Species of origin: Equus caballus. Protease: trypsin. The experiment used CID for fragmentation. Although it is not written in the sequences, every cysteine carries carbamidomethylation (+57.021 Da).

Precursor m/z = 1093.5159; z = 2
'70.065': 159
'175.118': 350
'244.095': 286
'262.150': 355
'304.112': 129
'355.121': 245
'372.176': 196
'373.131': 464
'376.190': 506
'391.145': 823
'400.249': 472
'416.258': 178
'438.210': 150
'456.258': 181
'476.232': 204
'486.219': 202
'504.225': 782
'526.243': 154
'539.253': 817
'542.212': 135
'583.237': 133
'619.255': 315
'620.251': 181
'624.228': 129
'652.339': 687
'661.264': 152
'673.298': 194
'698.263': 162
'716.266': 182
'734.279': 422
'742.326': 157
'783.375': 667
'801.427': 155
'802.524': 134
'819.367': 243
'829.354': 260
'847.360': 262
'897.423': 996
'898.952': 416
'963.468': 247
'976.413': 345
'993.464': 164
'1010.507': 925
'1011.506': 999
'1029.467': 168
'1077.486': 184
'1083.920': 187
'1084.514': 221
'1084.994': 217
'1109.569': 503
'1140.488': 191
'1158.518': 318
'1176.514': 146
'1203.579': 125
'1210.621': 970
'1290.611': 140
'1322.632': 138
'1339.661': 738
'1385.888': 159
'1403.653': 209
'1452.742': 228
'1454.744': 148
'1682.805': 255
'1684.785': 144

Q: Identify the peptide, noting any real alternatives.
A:
1. SSSEIDDIETVINMLYNSR	very strong

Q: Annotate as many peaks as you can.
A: 175.118 is y1, 244.095 is b3-H2O, 262.150 is y2, 304.112 is int(SSE), 373.131 is b4-H2O, 376.190 is y3, 391.145 is b4, 476.232 is a5, 486.219 is b5-H2O, 504.225 is b5, 539.253 is y4, 619.255 is b6, 652.339 is y5, 716.266 is b7-H2O, 734.279 is b7, 783.375 is y6, 819.367 is a8, 829.354 is b8-H2O, 847.360 is b8, 897.423 is y7, 976.413 is b9, 993.464 is y8-NH3, 1010.507 is y8, 1011.506 is y8+i, 1084.514 is parent-H2O(2+), 1084.994 is parent-NH3(2+), 1109.569 is y9, 1158.518 is b11-H2O, 1176.514 is b11, 1210.621 is y10, 1322.632 is y11-NH3, 1339.661 is y11, 1403.653 is b13, 1452.742 is y12, 1682.805 is y14

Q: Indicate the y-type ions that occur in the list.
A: y1, y2, y3, y4, y5, y6, y7, y8, y9, y10, y11, y12 and y14.

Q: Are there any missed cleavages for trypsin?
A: Zero missed sites.